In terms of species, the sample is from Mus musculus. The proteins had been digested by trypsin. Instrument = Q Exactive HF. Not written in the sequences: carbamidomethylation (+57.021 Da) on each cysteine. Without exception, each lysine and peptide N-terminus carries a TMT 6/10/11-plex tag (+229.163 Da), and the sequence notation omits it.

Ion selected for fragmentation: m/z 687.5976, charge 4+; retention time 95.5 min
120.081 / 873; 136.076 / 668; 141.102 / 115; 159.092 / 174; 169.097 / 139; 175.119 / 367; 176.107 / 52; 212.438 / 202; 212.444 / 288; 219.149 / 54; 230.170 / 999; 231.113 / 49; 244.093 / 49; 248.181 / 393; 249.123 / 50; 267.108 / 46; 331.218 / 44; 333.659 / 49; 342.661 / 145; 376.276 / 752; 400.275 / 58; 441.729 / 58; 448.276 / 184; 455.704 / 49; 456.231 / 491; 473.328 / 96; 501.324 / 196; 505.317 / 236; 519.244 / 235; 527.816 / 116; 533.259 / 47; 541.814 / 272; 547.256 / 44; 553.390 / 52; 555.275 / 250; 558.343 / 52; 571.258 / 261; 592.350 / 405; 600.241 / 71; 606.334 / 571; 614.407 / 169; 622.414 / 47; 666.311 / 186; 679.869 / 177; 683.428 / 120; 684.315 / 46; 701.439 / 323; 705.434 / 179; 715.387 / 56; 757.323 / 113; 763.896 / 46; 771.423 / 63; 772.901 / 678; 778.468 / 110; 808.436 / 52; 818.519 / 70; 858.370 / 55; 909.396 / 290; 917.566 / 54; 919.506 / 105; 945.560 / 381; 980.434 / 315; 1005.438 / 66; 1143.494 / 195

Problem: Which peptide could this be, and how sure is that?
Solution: TLGISPFHEFADVVFTAN[Deamidated]DSGHR, probability 0.98

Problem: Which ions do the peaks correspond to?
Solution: 175.119: y1+; 456.231: y4+; 571.258: y5+; 757.323: y7+; 858.370: y8+; 1005.438: y9+; 331.218: b1+; 501.324: b3+; 614.407: b4+; 701.439: b5+; 945.560: b7+; 541.814: b8++; 606.334: b9++; 679.869: b10++; 715.387: b11++; 772.901: b12++; 683.428: b5-H2O+; 763.896: b12-H2O++; 473.328: a3+; 917.566: a7+; 231.113: internal FT-H2O; 249.123: internal FT; 267.108: internal HE; 120.081: immonium F; 230.170: tag ion

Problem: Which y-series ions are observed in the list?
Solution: y1, y4, y5, y7, y8 and y9.

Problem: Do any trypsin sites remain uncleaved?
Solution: Zero.

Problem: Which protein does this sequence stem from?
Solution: Transthyretin (Ttr, P07309), residues 101 to 123.